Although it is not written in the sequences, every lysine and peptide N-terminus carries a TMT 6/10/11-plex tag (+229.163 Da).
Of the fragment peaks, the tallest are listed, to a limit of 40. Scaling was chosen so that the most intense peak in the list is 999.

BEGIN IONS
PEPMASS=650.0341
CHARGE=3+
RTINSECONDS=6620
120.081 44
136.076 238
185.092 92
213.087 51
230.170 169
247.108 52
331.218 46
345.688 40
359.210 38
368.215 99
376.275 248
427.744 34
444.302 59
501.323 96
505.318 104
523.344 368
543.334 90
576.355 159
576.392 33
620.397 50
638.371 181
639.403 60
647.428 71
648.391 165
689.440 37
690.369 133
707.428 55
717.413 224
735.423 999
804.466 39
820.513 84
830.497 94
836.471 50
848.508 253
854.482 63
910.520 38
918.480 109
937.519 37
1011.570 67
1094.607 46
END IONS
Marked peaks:
376.275 y1 +K
523.344 y2 +F
638.371 y3 +D
368.215 y4++ +P
836.471 y5 +T
937.519 y6 +T
331.218 b1 +T
444.302 b2 +I
501.323 b3 +G
648.391 b4 +F
735.423 b5 +S
848.508 b6 +I
1011.570 b7 +Y
359.210 y4-H2O++
717.413 b5-H2O
830.497 b6-H2O
1094.607 b8-H2O
620.397 a4
707.428 a5
820.513 a6
185.092 int PD-CO
213.087 int PD
120.081 imm(F)
136.076 imm(Y)
230.170 whole tag
Best hit: TIGFSIYTTPDFK - confident
Elemental formula: C87[13C]8H144N16[15N]2O25 | Calculated mass: 1947.0759 Da | Intensity explained: 78% | Backbone bonds with an ion: 12 of 12 | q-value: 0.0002 | Protein: glycerol kinase (Gk2, Q961K9) | Location: 42-54 | Precursor neutral mass: 1947.080 Da | Stretches of unproven order: none
Apparently also in the isolation window: VVDM[+15.9949]IDVEDIAEK [z=3] - y2 505.318, b3 543.334, y3 576.355, y4 689.440, b4 690.369, y5 804.466, b6 918.480

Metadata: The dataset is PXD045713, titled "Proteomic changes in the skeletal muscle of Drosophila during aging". Sample: Drosophila melanogaster. Proteolysis: trypsin. Setup: Orbitrap Fusion, HCD.